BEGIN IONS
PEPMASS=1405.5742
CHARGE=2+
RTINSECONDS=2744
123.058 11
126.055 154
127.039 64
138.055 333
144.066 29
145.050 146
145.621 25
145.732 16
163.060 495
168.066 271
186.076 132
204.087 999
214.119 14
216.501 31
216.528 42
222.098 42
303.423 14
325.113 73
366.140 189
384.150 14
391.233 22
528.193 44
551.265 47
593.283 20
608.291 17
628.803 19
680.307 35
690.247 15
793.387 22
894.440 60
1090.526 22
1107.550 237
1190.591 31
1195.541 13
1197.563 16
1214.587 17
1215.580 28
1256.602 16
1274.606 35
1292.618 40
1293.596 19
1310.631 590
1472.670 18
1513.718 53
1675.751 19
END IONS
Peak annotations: 391.23 = y3 +PFK | 551.27 = y4 +C[Carbamidomethyl] | 680.31 = y5 +E | 793.39 = y6 +I | 894.44 = y7 +T | 214.12 = b2 +NV | 138.06 = HexNAc fragment | 144.07 = HexNAc fragment | 168.07 = HexNAc-2H2O | 186.08 = HexNAc-H2O | 204.09 = HexNAc | 366.14 = HexHexNAc | 528.19 = Hex2HexNAc | 1107.55 = Y0 | 1310.63 = Y1 | 1513.72 = Y2 | 1675.75 = Y3
Sequence: N[Glycan:HexNAc2Hex8]VTIEC[Carbamidomethyl]PFK
Confidence in the match: 0.90
Modified residues: an N-glycan of composition HexNAc2Hex8 on N1 and carbamidomethylation on C6
Elemental formula: C113H184N14O65S
Error: +3.4 ppm
Share of listed intensity explained: 68%
Backbone bonds with an ion: 5 of 8
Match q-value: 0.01
Taxon: Mus musculus

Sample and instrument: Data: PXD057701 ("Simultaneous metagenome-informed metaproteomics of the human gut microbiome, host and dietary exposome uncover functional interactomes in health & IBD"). Organisms in this study: Homo sapiens and Mus musculus. The proteins underwent trypsin digestion. How were the ions fragmented? By HCD.